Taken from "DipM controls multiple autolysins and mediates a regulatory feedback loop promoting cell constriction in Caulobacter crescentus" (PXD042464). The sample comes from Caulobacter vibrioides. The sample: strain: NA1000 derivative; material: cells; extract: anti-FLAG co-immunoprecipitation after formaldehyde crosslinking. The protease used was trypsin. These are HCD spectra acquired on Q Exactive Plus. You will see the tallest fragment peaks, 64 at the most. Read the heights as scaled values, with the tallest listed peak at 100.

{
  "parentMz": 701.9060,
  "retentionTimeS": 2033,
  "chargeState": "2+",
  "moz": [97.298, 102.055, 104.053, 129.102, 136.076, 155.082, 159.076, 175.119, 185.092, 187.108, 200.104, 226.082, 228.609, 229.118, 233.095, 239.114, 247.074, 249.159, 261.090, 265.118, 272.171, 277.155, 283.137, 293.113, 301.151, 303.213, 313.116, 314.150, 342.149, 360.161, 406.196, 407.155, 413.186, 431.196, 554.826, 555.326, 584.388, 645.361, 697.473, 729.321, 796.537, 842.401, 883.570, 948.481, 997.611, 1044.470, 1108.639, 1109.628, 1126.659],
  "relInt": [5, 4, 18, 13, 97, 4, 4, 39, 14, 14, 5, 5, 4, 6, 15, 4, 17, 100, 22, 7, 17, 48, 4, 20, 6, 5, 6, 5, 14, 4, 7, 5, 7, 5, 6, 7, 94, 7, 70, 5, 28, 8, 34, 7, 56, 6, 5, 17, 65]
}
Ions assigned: 249.159 -> a2, 136.076 -> Imm-Y, 584.388 -> y5, 697.473 -> y6, 1126.659 -> y10, 997.611 -> y9, 277.155 -> b2, 175.119 -> y1, 883.570 -> y8, 796.537 -> y7, 293.113 -> internal YE, 1109.628 -> y10-NH3, 187.108 -> internal SV, 406.196 -> b3, 555.326 -> y10-NH3^2, 645.361 -> y11^2, 265.118 -> internal YE-CO, 301.151 -> internal NSV, 554.826 -> y10-H2O^2, 1108.639 -> y10-H2O, 407.155 -> internal YEN, 303.213 -> y2, 102.055 -> Imm-E
Rank 1: IYENSVLPALKR (confidence 0.99)
Modifications: none; Backbone bonds with an ion: 9 of 11; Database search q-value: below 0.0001; From protein: Conserved hypothetical cytosolic protein (CCNA_01139, A0A0H3C6K4); Protein positions: 246-257; Measured neutral mass: 1401.797 Da; Residues the ladder does not order: P8-L10